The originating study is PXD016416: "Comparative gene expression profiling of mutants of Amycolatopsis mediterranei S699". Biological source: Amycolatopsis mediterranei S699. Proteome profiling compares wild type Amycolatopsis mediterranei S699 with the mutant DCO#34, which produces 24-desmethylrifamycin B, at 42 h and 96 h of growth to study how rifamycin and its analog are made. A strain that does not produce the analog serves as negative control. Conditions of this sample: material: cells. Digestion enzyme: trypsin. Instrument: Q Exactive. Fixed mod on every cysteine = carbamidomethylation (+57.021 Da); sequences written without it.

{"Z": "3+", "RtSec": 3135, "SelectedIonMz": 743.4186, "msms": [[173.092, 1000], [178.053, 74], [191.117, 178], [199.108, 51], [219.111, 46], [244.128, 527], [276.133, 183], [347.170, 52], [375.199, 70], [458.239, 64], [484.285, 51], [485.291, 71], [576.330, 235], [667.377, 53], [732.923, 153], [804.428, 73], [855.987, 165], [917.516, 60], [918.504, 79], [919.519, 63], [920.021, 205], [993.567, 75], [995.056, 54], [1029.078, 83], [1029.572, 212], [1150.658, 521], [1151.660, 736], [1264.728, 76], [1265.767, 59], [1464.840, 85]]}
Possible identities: {"TAAFGAFVSLLPGKDGLVHISK": "low"}
Fragment assignments:
| m/z | ion |
|---|---|
| 173.092 | b2+ |
| 191.117 | internal-AF-CO |
| 219.111 | internal-AF |
| 244.128 | b3+ |
| 276.133 | internal-AFG |
| 347.170 | internal-AAFG |
| 375.199 | internal-GAFV |
| 484.285 | y4+ |
| 919.519 | y18++ |
| 1150.658 | y11+ |
| 1151.660 | y11+ iso1 |